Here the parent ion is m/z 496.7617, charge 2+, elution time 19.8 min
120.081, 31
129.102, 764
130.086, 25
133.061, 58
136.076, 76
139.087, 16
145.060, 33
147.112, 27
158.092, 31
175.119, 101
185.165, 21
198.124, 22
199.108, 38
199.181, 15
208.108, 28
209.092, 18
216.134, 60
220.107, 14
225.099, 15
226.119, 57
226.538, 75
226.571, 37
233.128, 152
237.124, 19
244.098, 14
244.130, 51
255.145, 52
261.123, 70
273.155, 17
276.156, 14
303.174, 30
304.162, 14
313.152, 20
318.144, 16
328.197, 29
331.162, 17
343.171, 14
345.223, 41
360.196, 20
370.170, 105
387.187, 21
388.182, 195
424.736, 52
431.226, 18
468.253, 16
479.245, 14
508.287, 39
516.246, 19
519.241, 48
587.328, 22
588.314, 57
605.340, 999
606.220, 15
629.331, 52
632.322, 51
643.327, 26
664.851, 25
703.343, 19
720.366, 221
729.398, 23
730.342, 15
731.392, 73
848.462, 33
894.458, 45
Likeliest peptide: GSKDPYGLR
ID confidence: firm
Mods: none
Molecular formula: C43H69N13O14
Calculated mass: 991.5087 Da
Share of listed intensity explained: 59%
Bond coverage: 7 of 8
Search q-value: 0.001
Source protein: Glycine--tRNA ligase beta subunit (glyS, A0ABX5QR21)
Residues: 460-468
Residues whose order the peaks leave open: G7-L8
Matched peaks: Imm-Y (136.076) | b2 (145.060) | y1-NH3 (158.092) | y1 (175.119) | int SK-H2O (198.124) | int SK (216.134) | int PY-CO (233.128) | int KD (244.130) | b3-H2O (255.145) | int PY (261.123) | b3 (273.155) | y5(2+) (303.174) | int SKD-H2O (313.152) | int PYG (318.144) | y3-NH3 (328.197) | int SKD (331.162) | y3 (345.223) | b4-H2O (370.170) | b4 (388.182) | y7(2+) (424.736) | int PYGL (431.226) | y8(2+) (468.253) | y4 (508.287) | y5-NH3 (588.314) | y5 (605.340) | y6-NH3 (703.343) | y6 (720.366) | y7 (848.462)

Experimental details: The sample was sourced from Fervidobacterium changbaicum. Sample conditions: strain: CBS-1; genome: CP026721. enzyme=trypsin. MS instrument: Orbitrap Exploris 480.